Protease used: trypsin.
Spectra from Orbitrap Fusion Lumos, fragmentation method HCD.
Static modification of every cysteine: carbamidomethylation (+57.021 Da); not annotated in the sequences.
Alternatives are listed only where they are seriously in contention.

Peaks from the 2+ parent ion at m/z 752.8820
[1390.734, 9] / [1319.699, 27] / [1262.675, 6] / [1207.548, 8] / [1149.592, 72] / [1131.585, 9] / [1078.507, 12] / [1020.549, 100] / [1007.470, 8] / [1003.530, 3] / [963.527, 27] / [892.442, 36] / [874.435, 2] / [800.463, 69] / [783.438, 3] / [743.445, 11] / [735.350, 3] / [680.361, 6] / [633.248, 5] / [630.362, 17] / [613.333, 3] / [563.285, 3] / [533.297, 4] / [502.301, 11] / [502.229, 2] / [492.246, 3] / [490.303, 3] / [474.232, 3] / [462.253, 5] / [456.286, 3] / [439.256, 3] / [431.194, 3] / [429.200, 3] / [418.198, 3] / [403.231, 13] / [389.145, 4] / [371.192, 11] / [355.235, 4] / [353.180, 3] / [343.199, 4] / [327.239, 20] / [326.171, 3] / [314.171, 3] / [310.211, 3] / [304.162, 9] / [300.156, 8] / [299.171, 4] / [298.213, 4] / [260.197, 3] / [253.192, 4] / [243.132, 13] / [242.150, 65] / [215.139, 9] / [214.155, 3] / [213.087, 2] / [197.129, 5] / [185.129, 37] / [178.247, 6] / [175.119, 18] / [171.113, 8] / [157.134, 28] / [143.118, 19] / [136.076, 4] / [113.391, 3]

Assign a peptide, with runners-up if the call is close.
ALLEADPDFASDLK (confidence 0.99)

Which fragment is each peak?
157.134 -> a2, 185.129 -> b2, 260.197 -> y2, 298.213 -> b3, 462.253 -> y4, 533.297 -> y5, 680.361 -> y6, 874.435 -> y8-H2O, 892.442 -> y8, 1007.470 -> y9, 1078.507 -> y10, 1207.548 -> y11
Further peaks fit a co-eluting peptide: IAGLEGYGLQVVER (2+), giving 175.119 -> y1, 242.150 -> b3, 304.162 -> y2, 355.235 -> b4, 403.231 -> y3, 502.301 -> y4, 630.362 -> y5, 743.445 -> y6, 800.463 -> y7, 963.527 -> y8, 1020.549 -> y9, 1149.592 -> y10, 1262.675 -> y11, 1319.699 -> y12, 1390.734 -> y13